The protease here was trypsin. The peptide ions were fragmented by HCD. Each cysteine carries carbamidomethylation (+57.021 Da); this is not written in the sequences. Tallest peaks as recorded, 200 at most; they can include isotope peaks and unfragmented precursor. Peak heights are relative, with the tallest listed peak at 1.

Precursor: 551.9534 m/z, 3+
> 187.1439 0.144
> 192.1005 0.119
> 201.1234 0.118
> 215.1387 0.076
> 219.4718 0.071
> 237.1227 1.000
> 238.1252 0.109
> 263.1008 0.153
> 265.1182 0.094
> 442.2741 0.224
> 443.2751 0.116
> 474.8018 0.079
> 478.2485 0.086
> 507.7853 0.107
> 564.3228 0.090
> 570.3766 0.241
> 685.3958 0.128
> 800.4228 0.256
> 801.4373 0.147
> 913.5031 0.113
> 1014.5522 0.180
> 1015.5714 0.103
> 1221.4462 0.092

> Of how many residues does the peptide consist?
14 residues.

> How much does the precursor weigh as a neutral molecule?
1652.838 Da, i.e. (m/z − 1.00728) × 3.

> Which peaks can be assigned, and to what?
442.2741: y(4), 570.3766: y(5), 685.3958: y(6), 800.4228: y(7), 913.5031: y(8), 1014.5522: y(9), 507.7853: y(9) 2+, 564.3228: y(10) 2+, 265.1182: b(2), 237.1227: a(2), 187.1439: int. IT-CO, 215.1387: int. IT, 263.1008: int. FD, 238.1252: a(2) M+1, 443.2751: y(4) M+1

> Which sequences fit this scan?
1. TYFDITIDDKPLGR, 99%

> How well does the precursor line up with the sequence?
A theoretical m/z of 551.9543 puts the error at -1.6 ppm.

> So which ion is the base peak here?
The signal at m/z 237.1227 is annotated a(2): the first 2 residues (TY), charge 1+, minus CO.

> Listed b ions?
b2.